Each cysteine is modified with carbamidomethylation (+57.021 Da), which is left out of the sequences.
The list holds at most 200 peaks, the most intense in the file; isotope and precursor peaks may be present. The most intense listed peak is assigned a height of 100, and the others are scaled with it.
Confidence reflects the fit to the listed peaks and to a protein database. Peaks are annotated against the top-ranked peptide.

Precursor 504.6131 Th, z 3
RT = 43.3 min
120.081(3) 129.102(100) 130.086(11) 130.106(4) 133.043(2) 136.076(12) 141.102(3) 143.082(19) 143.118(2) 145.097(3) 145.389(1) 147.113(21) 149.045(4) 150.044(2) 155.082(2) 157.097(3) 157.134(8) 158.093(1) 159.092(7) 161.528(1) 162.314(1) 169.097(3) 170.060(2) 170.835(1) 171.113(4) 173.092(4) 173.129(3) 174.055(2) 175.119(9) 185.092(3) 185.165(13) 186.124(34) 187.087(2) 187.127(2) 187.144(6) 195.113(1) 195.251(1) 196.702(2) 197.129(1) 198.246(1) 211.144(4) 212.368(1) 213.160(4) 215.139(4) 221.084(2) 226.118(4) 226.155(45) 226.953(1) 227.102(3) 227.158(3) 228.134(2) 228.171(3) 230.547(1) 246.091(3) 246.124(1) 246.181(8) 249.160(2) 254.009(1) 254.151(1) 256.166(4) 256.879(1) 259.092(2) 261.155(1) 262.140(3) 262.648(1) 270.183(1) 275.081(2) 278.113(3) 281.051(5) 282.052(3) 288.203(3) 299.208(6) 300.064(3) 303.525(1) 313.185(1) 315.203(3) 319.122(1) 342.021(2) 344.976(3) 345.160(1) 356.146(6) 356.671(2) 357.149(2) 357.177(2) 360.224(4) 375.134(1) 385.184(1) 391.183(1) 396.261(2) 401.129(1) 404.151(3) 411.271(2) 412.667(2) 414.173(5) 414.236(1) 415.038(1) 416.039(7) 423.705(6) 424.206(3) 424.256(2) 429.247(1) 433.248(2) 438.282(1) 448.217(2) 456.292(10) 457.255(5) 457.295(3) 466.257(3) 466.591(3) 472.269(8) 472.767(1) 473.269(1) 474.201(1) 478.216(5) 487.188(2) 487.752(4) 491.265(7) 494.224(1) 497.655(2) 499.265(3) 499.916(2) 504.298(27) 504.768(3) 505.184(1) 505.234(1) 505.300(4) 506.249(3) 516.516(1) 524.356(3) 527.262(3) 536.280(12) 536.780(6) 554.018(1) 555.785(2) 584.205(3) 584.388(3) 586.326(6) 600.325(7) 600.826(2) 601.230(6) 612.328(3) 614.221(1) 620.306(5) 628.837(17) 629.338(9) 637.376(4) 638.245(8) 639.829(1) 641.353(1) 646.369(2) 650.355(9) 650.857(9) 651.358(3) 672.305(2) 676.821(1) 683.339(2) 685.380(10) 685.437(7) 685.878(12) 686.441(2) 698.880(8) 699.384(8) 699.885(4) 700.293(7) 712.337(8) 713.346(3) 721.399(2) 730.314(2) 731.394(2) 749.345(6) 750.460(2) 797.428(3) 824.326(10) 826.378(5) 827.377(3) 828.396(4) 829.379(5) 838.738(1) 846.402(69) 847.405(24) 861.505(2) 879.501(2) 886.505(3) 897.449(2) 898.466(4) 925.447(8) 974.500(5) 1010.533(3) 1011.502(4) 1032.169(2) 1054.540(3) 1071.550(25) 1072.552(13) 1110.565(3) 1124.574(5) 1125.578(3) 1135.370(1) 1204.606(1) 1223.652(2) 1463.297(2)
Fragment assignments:
- 147.113: y(1)+ +K
- 246.181: y(2)+ +V
- 360.224: y(3)+ +N
- 491.265: y(4)+ +M
- 620.306: y(5)+ +E
- 749.345: y(6)+ +E
- 846.402: y(7)+ +P
- 423.705: y(7)++
- 974.500: y(8)+ +K
- 487.752: y(8)++
- 1071.550: y(9)+ +P
- 536.280: y(9)++
- 600.325: y(10)++ +K
- 628.837: y(11)++ +G
- 685.380: y(12)++ +L
- 457.255: y(12)+++
- 143.082: b(1)+ +[Carbamyl]-V
- 256.166: b(2)+ +L
- 313.185: b(3)+ +G
- 129.102: y(1)-H2O+
- 130.086: y(1)-NH3+
- 828.396: y(7)-H2O+
- 829.379: y(7)-NH3+
- 424.256: b(4)-NH3+
- 261.155: b(5)-NH3++
- 228.171: a(2)+
- 299.208: int(LGK)
- 345.160: int(MNV)
- 356.146: int(PEE)
- 375.134: int(EMN)
- 396.261: int(LGKP)
- 411.271: int(GKPK)
- 474.201: int(EMNV)
- 487.188: int(PEEM)
- 601.230: int(PEEMN)
- 700.293: int(PEEMNV)
- 712.337: int(PKPEEM)
- 130.106: y(1)-H2O+ 13C
- 357.149: int(PEE) 13C
- 424.206: y(7)++ 13C
- 536.780: y(9)++ 13C
- 600.826: y(10)++ 13C
- 629.338: y(11)++ 13C
- 685.878: y(12)++ 13C
- 713.346: int(PKPEEM) 13C
- 847.405: y(7)+ 13C
- 1072.552: y(9)+ 13C
Call: [Carbamyl]-VLGKPKPEEMNVK
Confidence: 0.99
Alternative assignments: nothing close
Theoretical neutral mass: 1510.8177 Da
Mass error: -0.2 ppm
Protein match: Myosin light chain 4 (MYL4, P12829)

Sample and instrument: The sample is from Homo sapiens. Sample conditions: clinical group: histologically normal; time: fetal; material: heart; extract: basic reversed-phase peptide fractionation; method: basic reversed-phase fractionation, LTQ Orbitrap Elite; fraction: 19. For digestion, trypsin was used. Precursors were fragmented using HCD.